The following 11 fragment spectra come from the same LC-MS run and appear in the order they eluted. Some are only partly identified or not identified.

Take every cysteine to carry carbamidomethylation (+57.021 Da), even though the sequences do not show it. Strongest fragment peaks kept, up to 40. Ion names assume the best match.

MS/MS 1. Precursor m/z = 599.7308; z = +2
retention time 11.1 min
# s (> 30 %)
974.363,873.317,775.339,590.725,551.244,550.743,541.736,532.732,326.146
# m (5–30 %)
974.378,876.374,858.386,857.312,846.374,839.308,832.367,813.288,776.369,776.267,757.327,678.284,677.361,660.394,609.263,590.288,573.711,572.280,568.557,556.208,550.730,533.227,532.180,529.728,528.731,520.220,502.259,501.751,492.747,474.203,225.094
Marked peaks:
609.26: y5
776.27: y6
873.32: y7
974.36: y8
556.21: y9^2
225.09: b2
326.15: b3
678.28: y6-H3PO4
775.34: y7-H3PO4
876.37: y8-H3PO4
857.31: b8-H3PO4
550.74: precursor-H3PO4^2
590.73: precursor-H2O^2
551.24: precursor-H3PO4^2+i
Best hit: SHTPS[+79.9663]PTS[+79.9663]PK
Reliability: highly likely, 85%
Other possibilities: SHTPS[+79.9663]PT[+79.9663]SPK [less likely, 10%]
Positional isomers that this scan does not fully resolve.
Molecular formula: C44H73N13O22P2
Bonds covered: 5 of 9
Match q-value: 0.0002
Protein: Adenylyl cyclase-associated protein 2 (CAP2, P40123)
Organism: Homo sapiens
Neutral mass: 1197.447 Da

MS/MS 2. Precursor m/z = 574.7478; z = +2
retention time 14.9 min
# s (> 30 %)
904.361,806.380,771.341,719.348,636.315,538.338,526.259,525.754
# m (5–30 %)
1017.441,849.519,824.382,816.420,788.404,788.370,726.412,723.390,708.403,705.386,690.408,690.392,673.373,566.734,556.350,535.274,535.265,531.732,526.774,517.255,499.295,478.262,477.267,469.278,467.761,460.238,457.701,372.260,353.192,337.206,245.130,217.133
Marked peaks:
372.26: y3
636.32: y5
904.36: y7
1017.44: y8
245.13: b2
538.34: y5-H3PO4
719.35: y6-H3PO4
806.38: y7-H3PO4
460.24: y8-H3PO4^2
217.13: a2
525.75: precursor-H3PO4^2
526.26: precursor-H3PO4^2+i
Best hit: MIST[+79.9663]PS[+79.9663]PKK
Reliability: almost certain, 98%
Molecular formula: C43H79N11O19P2S
Bonds covered: 4 of 8
Protein: Nuclear cap-binding protein subunit 3 (NCBP3, Q53F19)
Organism: Homo sapiens
Neutral mass: 1147.481 Da

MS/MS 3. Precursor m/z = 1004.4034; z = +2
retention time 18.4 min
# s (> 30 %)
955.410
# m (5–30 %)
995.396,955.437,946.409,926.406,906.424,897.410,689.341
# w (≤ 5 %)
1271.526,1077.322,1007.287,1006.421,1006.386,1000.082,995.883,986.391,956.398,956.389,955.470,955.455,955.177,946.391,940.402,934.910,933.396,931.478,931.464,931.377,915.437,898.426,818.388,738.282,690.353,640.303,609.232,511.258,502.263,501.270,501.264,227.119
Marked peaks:
501.26: y4
689.34: y6
818.39: y7
931.48: y8
609.23: b5
738.28: b6
1077.32: b9
511.26: b5-H3PO4
640.30: b6-H3PO4
955.41: precursor-H3PO4^2
995.40: precursor-H2O^2
995.88: precursor-NH3^2
Best hit: S[+79.9663]RPTSEGS[+79.9663]DIESTEPQK
Reliability: more likely than not, 65%
Other possibilities: SRPTS[+79.9663]EGS[+79.9663]DIESTEPQK [less likely, 20%]; SRPT[+79.9663]SEGS[+79.9663]DIESTEPQK [less likely, 5%]
Positional isomers that this scan does not fully resolve.
Protein: La-related protein 7 (LARP7, Q4G0J3)
Organism: Homo sapiens
Neutral mass: 2006.792 Da

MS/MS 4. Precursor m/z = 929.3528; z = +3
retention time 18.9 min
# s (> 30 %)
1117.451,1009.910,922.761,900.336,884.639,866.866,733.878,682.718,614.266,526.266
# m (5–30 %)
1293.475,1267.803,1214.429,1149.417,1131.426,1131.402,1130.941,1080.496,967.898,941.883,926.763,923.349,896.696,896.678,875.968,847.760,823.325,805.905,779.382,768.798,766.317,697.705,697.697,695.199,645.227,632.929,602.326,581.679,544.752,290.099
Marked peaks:
900.34: y26^3
290.10: b3
1117.45: b12
1214.43: b24^2
896.70: precursor-H3PO4^3
923.35: precursor-H2O^3
Best hit: SSDVHSSGSSDAHMDASGPSDS[+79.9663]DMPSR
Reliability: less likely, 20%
Other possibilities: SSDVHSSGSSDAHMDASGPS[+79.9663]DSDMPSR [less likely, 15%]; SSDVHSSGSSDAHMDAS[+79.9663]GPSDSDMPSR [less likely, 10%]; SSDVHSSGSSDAHMDASGPSDSDMPS[+79.9663]R [less likely, 10%]
Positional isomers that this scan does not fully resolve.
Neutral mass: 2785.037 Da

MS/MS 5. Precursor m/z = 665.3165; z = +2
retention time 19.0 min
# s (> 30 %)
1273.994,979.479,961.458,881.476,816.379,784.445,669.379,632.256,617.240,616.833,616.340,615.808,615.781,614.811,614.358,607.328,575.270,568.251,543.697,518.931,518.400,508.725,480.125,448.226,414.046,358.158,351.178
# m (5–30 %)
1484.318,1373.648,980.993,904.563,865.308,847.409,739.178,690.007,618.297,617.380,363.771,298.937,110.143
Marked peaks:
614.36: y6
615.78: y12^2
351.18: b4
448.23: b5
881.48: y9-H3PO4
961.46: y9-H2O
618.30: b7-H3PO4
616.34: precursor-H3PO4^2
Best hit: VGGHPTS[+79.9663]PAALSR
Reliability: more likely than not, 80%
Other possibilities: VGGHPT[+79.9663]SPAALSR [less likely, 10%]
Positional isomers that this scan does not fully resolve.
Protein: Dapper homolog 3 (DACT3, Q96B18)
Organism: Homo sapiens
Neutral mass: 1328.618 Da

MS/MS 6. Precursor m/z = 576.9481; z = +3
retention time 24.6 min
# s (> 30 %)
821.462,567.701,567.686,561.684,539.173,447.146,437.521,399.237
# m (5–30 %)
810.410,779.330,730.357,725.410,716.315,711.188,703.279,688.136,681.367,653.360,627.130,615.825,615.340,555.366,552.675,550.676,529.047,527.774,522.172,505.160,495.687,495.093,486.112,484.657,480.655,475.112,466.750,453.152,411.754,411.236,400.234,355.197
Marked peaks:
821.46: y7
411.24: y7^2
779.33: b7
466.75: y8-H2O^2
615.34: y11-H3PO4^2
681.37: b7-H3PO4
810.41: b8-H3PO4
Best hit: DTGKT[+79.9663]PVEPEVAIHR
Reliability: about even, 55%
Neutral mass: 1727.822 Da

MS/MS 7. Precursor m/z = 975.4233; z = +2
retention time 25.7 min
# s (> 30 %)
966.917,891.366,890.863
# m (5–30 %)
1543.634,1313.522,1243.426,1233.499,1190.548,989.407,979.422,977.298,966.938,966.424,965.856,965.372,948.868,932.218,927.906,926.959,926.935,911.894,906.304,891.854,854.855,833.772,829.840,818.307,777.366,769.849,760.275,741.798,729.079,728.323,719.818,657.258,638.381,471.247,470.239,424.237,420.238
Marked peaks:
1233.50: y10
854.86: y15^2
1543.63: b14-NH3
966.42: precursor-H2O^2
966.92: precursor-NH3^2
Best hit: QLGSMSLDEQQDNNNEK
Reliability: about even, 60%
Neutral mass: 1948.832 Da

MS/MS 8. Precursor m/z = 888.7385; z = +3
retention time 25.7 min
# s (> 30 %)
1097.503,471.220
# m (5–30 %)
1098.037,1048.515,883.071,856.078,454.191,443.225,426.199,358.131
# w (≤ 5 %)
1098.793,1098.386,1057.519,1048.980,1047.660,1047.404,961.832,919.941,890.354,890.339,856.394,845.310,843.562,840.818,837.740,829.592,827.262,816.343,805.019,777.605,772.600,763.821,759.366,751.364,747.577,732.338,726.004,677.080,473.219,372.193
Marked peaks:
919.94: y17^2
1048.98: y19^2
1097.50: y20^2
358.13: b4
471.22: b5
759.37: y7-H3PO4
1048.52: y20-H3PO4^2
454.19: b5-NH3
443.23: a5
856.08: precursor-H3PO4^3
883.07: precursor-NH3^3
Best hit: AGDNIPEEQPVASTPTTVS[+79.9663]DGENKK
Reliability: less likely, 30%
Other possibilities: AGDNIPEEQPVAST[+79.9663]PTTVSDGENKK [less likely, 10%]; AGDNIPEEQPVAS[+79.9663]TPTTVSDGENKK [less likely, 5%]; AGDNIPEEQPVASTPT[+79.9663]TVSDGENKK [less likely, 5%]
Positional isomers that this scan does not fully resolve.
Neutral mass: 2663.194 Da

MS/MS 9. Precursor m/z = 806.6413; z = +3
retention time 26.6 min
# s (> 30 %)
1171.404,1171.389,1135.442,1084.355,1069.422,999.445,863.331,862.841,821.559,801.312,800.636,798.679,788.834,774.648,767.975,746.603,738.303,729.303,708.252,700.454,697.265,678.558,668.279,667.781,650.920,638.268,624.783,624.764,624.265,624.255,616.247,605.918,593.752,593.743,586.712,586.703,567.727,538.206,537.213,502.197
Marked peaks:
1084.36: y10
1171.39: y11
708.25: y13^2
502.20: b9^2
567.73: b10^2
624.27: b11^2
667.78: b12^2
537.21: y11-H3PO4^2
593.75: y12-H3PO4^2
738.30: b14-NH3^2
800.64: precursor-H2O^3
668.28: b12^2+i
Best hit: RDDIEDGDSMISSAT[+79.9663]S[+79.9663]DTGSAK
Reliability: less likely, 15%
Other possibilities: RDDIEDGDSMISS[+79.9663]ATS[+79.9663]DTGSAK [less likely, 10%]; RDDIEDGDSMISSATS[+79.9663]DTGS[+79.9663]AK [less likely, 5%]; RDDIEDGDSMISSATS[+79.9663]DT[+79.9663]GSAK [less likely, 5%]
Positional isomers that this scan does not fully resolve.
Neutral mass: 2416.902 Da

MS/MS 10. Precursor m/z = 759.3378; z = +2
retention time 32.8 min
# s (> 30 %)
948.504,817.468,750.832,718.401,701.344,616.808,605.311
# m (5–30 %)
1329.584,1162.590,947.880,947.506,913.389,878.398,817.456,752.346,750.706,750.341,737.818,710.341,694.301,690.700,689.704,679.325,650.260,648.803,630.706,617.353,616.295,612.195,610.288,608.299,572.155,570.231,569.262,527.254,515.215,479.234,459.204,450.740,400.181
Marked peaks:
605.31: y5
718.40: y6
817.47: y7
1162.59: y10
1329.58: y11
572.16: b5
616.30: y11-H3PO4^2
710.34: precursor-H3PO4^2
750.34: precursor-H2O^2
750.83: precursor-NH3^2
Best hit: TSS[+79.9663]TDEVLSLEEK
Reliability: more likely than not, 75%
Other possibilities: TS[+79.9663]STDEVLSLEEK [less likely, 10%]; TSST[+79.9663]DEVLSLEEK [less likely, 10%]; T[+79.9663]SSTDEVLSLEEK [less likely, 5%]
Positional isomers that this scan does not fully resolve.
Protein: Isoform E47 of Transcription factor E2-alpha (TCF3, P15923-2)
Organism: Homo sapiens
Neutral mass: 1516.661 Da

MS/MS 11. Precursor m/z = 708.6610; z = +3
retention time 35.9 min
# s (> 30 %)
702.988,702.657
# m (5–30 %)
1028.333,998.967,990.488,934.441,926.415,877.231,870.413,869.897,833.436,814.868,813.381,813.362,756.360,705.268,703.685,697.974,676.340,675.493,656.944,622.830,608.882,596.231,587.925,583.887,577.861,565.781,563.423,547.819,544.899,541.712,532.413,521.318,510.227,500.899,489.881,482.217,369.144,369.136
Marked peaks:
813.36: y13^2
869.90: y14^2
369.14: b3-NH3
482.22: b4-NH3
702.66: precursor-H2O^3
702.99: precursor-NH3^3
Best hit: QEQIDNQY[+79.9663]HSLLELGEK
Reliability: about even, 55%
Neutral mass: 2122.961 Da

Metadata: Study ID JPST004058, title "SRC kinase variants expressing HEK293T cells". In terms of species, the sample is from Homo sapiens. Sample conditions: strain: HEK293T; material: cell lysate; extract: TiO2 phosphopeptide enrichment. Proteolytic enzyme: trypsin.